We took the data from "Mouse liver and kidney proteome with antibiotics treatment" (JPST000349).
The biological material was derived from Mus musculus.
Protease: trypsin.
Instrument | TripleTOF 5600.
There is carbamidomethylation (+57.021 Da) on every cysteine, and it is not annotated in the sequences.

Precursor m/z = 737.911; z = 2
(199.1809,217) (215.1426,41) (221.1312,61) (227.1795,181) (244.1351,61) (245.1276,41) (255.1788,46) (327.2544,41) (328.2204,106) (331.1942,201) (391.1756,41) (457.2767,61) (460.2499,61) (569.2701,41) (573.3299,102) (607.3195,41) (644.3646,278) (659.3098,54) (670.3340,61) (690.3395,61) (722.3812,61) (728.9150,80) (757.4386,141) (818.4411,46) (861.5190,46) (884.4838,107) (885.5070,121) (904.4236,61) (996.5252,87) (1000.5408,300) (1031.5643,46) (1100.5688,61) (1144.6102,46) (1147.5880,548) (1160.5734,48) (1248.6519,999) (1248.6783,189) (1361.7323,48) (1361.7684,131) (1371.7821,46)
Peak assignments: a2 = 199.1809, b2 = 227.1795, b3 = 328.2204, y3 = 331.1942, b4-H2O = 457.2767, y5 = 573.3299, y6 = 644.3646, precursor-H2O++ = 728.9150, y7 = 757.4386, b8-H2O = 884.4838, y8 = 885.5070, y9 = 1000.5408, b10 = 1144.6102, y10 = 1147.5880, y11 = 1248.6519, y12 = 1361.7323
Candidates:
- ILTFDQLALESPK | 99%
Mods: none; Formula: C68H111N15O21; Share of listed intensity explained: 71%; Bonds covered: 9 of 12